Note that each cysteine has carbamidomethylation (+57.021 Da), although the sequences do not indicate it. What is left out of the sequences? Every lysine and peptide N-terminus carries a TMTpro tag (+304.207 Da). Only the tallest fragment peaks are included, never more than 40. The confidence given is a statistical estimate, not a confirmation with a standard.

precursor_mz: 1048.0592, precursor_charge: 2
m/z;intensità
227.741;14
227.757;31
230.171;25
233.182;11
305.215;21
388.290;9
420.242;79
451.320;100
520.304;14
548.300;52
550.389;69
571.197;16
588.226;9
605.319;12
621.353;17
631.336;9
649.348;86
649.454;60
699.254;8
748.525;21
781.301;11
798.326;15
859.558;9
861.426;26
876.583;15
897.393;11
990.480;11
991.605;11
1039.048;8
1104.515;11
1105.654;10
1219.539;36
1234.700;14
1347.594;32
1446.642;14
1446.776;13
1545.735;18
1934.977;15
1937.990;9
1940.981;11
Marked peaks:
y1 +K: 451.320
y2 +V: 550.389
y3 +V: 649.454
y4 +V: 748.525
y5 +Q: 876.583
y6 +D: 991.605
y7 +N: 1105.654
y8 +E: 1234.700
y10 +PD: 1446.776
b1 +D: 420.242
b2 +Q: 548.300
b3 +T: 649.348
b5 +PD: 861.426
b7 +EN: 1104.515
b8 +D: 1219.539
b9 +Q: 1347.594
b11 +VV: 1545.735
y5-NH3: 859.558
b3-H2O: 631.336
a2: 520.304
a3: 621.353
prec-H2O++: 1039.048
internal PDEND: 571.197
internal PDENDQ: 699.254
intact tag: 305.215
Assignment: DQTPDENDQVVVK
Conf.: 99%
Modifications: only the fixed ones
Elemental formula: C77[13C]14H149N19[15N]4O32
Monoisotopic mass: 2094.1090 Da
Error: -2.5 ppm
Bond coverage: 11 of 12
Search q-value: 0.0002
Protein match: Insulin-like growth factor 2 mRNA-binding protein 3 (IGF2BP3, O00425)
Organism: Homo sapiens

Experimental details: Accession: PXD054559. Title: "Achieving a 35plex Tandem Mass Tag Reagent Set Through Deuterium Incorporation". Species of origin: Homo sapiens. The sample: material: cells. Protease used: trypsin. Fragmented using HCD.